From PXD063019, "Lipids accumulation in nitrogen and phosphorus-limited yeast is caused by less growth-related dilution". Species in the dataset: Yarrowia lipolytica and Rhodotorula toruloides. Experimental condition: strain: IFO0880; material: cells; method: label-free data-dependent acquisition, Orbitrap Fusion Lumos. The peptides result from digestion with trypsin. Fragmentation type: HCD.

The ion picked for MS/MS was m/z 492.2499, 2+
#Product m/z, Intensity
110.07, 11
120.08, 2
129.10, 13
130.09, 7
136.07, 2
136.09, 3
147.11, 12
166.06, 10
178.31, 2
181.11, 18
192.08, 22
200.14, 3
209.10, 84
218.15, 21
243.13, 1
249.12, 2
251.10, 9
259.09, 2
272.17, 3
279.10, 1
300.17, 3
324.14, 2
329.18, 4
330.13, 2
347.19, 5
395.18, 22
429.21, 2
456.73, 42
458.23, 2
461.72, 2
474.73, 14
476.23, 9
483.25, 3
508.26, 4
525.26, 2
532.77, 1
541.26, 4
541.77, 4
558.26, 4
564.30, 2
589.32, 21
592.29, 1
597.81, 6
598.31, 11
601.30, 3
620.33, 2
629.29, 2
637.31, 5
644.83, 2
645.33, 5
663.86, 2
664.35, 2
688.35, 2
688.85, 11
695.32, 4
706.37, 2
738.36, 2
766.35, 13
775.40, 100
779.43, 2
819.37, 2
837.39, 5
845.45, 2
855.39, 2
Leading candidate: AHWLEEAK
Assignment confidence: 99%
Theoretical neutral mass: 982.4872 Da; Bond coverage: 7 of 7; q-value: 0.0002; Neutral mass: 982.485 Da
Ion assignments:
m/z 775.40: y6
m/z 209.10: b2
m/z 456.73: y7(2+)
m/z 395.18: b3
m/z 218.15: y2
m/z 589.32: y5
m/z 181.11: a2
m/z 766.35: b6
m/z 129.10: y1-H2O
m/z 147.11: y1
m/z 110.07: Imm-H
m/z 476.23: y4
m/z 130.09: y1-NH3
m/z 837.39: b7
m/z 637.31: b5
m/z 347.19: y3
m/z 508.26: b4
m/z 329.18: y3-H2O
m/z 558.26: internal-WLEE
m/z 483.25: precursor-H2O(2+)
m/z 200.14: y2-H2O
m/z 272.17: internal-WL-CO
m/z 300.17: internal-WL
m/z 324.14: internal-HW
m/z 458.23: y4-H2O
m/z 429.21: internal-WLE
m/z 330.13: internal-EEA
m/z 738.36: a6
m/z 259.09: internal-EE
m/z 819.37: b7-H2O
m/z 243.13: internal-LE